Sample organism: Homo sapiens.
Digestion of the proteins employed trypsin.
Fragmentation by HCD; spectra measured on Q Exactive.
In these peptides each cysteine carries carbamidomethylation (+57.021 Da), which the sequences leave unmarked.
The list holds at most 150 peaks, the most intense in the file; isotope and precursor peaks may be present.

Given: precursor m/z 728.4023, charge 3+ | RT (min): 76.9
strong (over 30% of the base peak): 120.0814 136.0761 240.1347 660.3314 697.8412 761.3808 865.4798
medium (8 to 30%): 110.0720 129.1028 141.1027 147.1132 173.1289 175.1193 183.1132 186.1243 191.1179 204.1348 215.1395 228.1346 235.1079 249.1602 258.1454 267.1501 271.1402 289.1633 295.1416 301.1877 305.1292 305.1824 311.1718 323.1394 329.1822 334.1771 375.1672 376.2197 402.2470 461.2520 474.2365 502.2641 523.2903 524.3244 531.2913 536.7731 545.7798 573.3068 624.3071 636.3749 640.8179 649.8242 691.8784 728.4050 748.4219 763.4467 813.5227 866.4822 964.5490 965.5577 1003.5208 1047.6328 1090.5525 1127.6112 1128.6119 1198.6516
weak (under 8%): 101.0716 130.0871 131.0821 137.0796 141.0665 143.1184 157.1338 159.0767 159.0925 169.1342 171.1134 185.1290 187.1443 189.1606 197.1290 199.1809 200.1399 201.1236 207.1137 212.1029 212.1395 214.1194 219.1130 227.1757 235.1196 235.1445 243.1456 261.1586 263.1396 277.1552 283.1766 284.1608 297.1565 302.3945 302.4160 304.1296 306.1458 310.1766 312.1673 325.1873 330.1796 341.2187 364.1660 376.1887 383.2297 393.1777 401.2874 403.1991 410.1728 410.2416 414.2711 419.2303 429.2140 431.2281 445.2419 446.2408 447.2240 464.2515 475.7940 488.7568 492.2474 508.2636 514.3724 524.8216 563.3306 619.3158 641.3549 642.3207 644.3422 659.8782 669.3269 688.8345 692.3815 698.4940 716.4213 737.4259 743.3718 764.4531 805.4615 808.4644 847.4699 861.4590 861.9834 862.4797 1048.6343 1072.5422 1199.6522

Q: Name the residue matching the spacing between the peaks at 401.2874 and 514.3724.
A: Measured gap 113.0850 versus residue mass 113.0841: a match to leucine or isoleucine (L/I).

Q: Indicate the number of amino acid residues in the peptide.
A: It contains 18 residues.

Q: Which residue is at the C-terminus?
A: It is arginine (R).

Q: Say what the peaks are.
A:
110.0720 → immonium H
120.0814 → immonium F
175.1193 → y1+
191.1179 → a2+
219.1130 → b2+
401.2874 → y3+
461.2520 → b3+
475.7940 → y8++
514.3724 → y4+
524.3244 → y9++
524.8216 → y9++ iso1
641.3549 → y11++
659.8782 → y12-CH4SO++
691.8784 → y12++
692.3815 → y12++ iso1
698.4940 → y6+
716.4213 → y13-CH4SO++
728.4050 → precursor+++
748.4219 → y13++
813.5227 → y7+
861.9834 → y15++
862.4797 → y15++ iso1
1047.6328 → y9+
1048.6343 → y9+ iso1

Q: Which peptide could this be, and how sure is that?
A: FAK[+114.0429]NLLTSM[+15.9949]PHDAIILLR
Conf.: 0.90
Not ruled out: none
Likely interfering peptide: GTVAYVGATLFATGK (2+), giving y1+ 147.1132, b2+ 159.0767, y2+ 204.1348, b3+ 258.1454, y3+ 305.1824, b4+ 329.1822, y4+ 376.2197, b5+ 492.2474, y5+ 523.2903, y6+ 636.3749, y7+ 737.4259, y8+ 808.4644, y9+ 865.4798, y10+ 964.5490, y11+ 1127.6112, y12+ 1198.6516